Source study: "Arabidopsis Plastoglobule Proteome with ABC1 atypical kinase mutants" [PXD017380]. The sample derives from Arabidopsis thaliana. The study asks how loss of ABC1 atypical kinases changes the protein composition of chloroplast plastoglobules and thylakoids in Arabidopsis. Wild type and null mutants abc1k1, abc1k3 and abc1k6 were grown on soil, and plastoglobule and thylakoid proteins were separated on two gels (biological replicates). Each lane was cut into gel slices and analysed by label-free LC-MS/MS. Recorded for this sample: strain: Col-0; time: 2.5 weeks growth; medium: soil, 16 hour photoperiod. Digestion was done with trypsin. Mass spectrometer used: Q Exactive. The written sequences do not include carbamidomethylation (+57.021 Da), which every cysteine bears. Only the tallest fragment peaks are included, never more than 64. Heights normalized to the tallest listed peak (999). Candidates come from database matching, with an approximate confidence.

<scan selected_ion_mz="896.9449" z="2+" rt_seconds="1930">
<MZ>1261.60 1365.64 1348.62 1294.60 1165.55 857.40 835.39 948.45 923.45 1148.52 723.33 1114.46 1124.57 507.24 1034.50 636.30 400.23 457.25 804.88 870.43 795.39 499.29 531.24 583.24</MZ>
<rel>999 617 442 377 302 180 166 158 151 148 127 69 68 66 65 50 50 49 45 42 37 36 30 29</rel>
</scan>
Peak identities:
* 636.30 = y5
* 723.33 = y6 +S
* 923.45 = y8 +SL
* 1165.55 = y10 +NQ
* 1294.60 = y11 +E
* 1365.64 = y12 +A
* 499.29 = b6
* 870.43 = b9 +ENQ
* 1148.52 = y10-NH3
* 1348.62 = y12-NH3
Best hit: VSAGLAENQSLSEAW(+15.99)SK [unlikely, 35%]
Precursor neutral mass: 1791.875 Da